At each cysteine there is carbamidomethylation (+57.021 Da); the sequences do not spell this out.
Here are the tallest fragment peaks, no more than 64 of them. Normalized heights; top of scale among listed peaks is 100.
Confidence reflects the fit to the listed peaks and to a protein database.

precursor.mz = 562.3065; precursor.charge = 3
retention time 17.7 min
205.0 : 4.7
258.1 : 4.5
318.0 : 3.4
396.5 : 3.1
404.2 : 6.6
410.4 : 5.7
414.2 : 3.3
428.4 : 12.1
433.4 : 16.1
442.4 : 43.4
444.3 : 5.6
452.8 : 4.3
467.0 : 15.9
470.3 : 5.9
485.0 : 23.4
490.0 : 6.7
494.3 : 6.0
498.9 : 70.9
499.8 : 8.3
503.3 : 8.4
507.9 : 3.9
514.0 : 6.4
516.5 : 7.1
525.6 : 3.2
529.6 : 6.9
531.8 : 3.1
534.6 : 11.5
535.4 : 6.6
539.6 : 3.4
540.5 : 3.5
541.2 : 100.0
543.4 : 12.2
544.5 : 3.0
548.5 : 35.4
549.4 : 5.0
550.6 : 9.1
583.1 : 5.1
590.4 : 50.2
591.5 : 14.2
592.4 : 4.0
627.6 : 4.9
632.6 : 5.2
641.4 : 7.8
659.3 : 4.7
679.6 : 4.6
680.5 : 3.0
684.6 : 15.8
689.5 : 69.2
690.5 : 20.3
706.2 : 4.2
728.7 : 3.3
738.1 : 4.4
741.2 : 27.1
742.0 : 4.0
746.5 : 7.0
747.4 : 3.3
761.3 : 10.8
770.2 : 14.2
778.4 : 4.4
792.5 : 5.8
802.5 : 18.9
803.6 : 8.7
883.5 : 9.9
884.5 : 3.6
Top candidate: GM(ox)INKVSHLVSVKEQ
Probability correct: 99%
Molecular formula: C72H125N21O23S; Theoretical neutral mass: 1683.8978 Da; Precursor error: -0.1 ppm; Explained intensity: 59%; Bonds covered: 10 of 14; Source protein: Large ribosomal subunit protein uL30 (rpmD, P19947); Protein positions: 45-59; Species: Bacillus subtilis; Order not shown by the fragments: G1-M2, N4-V6, K13-E14
Interpreted peaks:
205.0 : 4.7 b2+
258.1 : 4.5 y2-H2O+
318.0 : 3.4 unassigned
396.5 : 3.1 unassigned
404.2 : 6.6 y3+
410.4 : 5.7 unassigned
414.2 : 3.3 b4-H2O+
428.4 : 12.1 unassigned
433.4 : 16.1 b8-H2O++
442.4 : 43.4 b8++
444.3 : 5.6 unassigned
452.8 : 4.3 unassigned
467.0 : 15.9 unassigned
470.3 : 5.9 y8++
485.0 : 23.4 unassigned
490.0 : 6.7 unassigned
494.3 : 6.0 unassigned
498.9 : 70.9 b9++
499.8 : 8.3 unassigned
503.3 : 8.4 y4+
507.9 : 3.9 unassigned
514.0 : 6.4 unassigned
516.5 : 7.1 unassigned
525.6 : 3.2 unassigned
529.6 : 6.9 unassigned
531.8 : 3.1 unassigned
534.6 : 11.5 unassigned
535.4 : 6.6 unassigned
539.6 : 3.4 unassigned
540.5 : 3.5 unassigned
541.2 : 100.0 unassigned
543.4 : 12.2 y14+++ or b5-NH3+
544.5 : 3.0 unassigned
548.5 : 35.4 b10++
549.4 : 5.0 unassigned
550.6 : 9.1 unassigned
583.1 : 5.1 unassigned
590.4 : 50.2 y5+
591.5 : 14.2 y5+ M+1
592.4 : 4.0 unassigned
627.6 : 4.9 unassigned
632.6 : 5.2 unassigned
641.4 : 7.8 unassigned
659.3 : 4.7 b6+
679.6 : 4.6 unassigned
680.5 : 3.0 unassigned
684.6 : 15.8 y12++
689.5 : 69.2 y6+
690.5 : 20.3 y6+ M+1
706.2 : 4.2 unassigned
728.7 : 3.3 unassigned
738.1 : 4.4 unassigned
741.2 : 27.1 y13++
742.0 : 4.0 unassigned
746.5 : 7.0 b7+
747.4 : 3.3 b7+ M+1
761.3 : 10.8 unassigned
770.2 : 14.2 b14++
778.4 : 4.4 unassigned
792.5 : 5.8 unassigned
802.5 : 18.9 y7+
803.6 : 8.7 y7+ M+1
883.5 : 9.9 b8+
884.5 : 3.6 b8+ M+1

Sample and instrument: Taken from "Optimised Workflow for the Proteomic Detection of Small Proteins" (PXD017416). The sample was obtained from Bacillus subtilis subsp. subtilis str. 168. Sample conditions: strain: 168 trp+; material: cells (intracellular proteins); extract: Arg-C digest; method: LTQ Orbitrap Elite, CID. The fragments were produced by CID. Expect fragment mass errors of up to 0.5 m/z.